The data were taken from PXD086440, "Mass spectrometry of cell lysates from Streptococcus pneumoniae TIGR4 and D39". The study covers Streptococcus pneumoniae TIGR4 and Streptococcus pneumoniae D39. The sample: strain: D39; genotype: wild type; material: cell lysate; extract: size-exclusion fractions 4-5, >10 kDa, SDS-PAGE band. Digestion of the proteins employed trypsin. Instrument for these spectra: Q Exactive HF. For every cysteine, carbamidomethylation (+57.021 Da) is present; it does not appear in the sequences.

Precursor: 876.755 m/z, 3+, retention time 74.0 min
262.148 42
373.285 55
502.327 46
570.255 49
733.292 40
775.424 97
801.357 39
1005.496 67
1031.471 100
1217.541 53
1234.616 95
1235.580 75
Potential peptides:
  ADFKPETAGNYSLNDTESWEIIK (possible)
Measured neutral mass: 2627.243 Da
Peak identities:
mz,ion
373.285,y3
502.327,y4
570.255,internal PETAGN
775.424,y6
1031.471,b10
1234.616,y10